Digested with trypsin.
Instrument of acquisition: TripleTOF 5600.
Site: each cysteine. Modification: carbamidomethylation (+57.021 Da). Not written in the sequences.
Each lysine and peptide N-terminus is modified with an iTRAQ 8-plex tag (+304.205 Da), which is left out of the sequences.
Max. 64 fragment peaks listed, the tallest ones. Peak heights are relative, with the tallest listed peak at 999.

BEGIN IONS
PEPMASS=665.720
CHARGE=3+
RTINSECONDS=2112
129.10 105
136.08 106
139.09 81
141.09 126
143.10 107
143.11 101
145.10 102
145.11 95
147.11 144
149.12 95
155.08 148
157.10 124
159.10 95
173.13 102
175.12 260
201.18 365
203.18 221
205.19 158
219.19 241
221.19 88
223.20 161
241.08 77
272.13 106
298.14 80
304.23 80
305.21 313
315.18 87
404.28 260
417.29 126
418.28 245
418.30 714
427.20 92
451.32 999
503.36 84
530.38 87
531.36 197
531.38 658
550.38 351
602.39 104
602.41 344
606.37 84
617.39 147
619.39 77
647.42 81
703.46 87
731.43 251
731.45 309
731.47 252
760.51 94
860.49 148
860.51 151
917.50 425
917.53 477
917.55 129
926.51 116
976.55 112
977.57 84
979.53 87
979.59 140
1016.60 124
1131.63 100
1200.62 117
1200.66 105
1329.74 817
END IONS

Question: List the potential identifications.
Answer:
#1 LIAEEGVDSLNVK 99%

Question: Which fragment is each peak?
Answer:
451.32  y1
550.38  y2
979.59  y6
418.30  b1
531.38  b2
602.41  b3
731.45  b4
860.51  b5
917.53  b6
1016.60  b7
1131.63  b8
1200.66  b9-H2O
305.21  whole tag